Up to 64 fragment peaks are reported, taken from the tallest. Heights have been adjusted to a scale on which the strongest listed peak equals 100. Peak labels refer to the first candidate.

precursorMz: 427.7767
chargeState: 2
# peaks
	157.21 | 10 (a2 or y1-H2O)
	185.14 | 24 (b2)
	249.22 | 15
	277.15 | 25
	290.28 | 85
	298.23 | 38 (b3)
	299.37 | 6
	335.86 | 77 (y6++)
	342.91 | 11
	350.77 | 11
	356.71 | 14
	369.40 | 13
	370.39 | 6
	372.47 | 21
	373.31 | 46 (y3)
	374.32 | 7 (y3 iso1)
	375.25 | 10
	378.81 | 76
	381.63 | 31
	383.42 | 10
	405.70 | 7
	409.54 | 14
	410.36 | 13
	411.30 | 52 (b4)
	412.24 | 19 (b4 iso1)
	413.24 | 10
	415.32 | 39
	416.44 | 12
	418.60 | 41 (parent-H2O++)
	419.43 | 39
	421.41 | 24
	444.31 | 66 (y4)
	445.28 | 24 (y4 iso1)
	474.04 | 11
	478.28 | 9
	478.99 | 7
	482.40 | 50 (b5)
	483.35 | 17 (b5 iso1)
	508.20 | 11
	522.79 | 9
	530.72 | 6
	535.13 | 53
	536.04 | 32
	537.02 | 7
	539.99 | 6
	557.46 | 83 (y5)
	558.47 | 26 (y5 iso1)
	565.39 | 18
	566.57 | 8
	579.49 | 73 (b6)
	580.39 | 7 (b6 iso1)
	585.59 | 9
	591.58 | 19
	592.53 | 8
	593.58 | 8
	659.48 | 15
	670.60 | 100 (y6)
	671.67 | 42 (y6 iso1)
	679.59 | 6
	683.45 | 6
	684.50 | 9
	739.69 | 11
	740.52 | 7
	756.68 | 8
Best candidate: AIILAPTR - 98%
PTMs: none; Precursor error: +0.4 ppm; Bonds covered: 5 of 7; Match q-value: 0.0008; Precursor neutral mass: 853.539 Da

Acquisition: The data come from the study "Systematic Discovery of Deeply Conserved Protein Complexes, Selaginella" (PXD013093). Source organism: Selaginella moellendorffii. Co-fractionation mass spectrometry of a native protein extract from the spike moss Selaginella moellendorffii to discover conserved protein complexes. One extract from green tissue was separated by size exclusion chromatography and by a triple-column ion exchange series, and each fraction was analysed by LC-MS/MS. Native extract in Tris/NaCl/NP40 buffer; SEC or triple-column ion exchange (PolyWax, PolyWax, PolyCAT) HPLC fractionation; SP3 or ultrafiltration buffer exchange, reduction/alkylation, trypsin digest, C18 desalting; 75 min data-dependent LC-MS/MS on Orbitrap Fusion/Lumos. Experimental condition: run type: fraction series; material: green tissue; extract: native protein extract, size exclusion chromatography; fraction: SEC fraction 04. The proteins underwent trypsin digestion. Source instrument: Orbitrap Fusion Lumos. Low-resolution MS/MS; allow 0.5 m/z on fragment masses.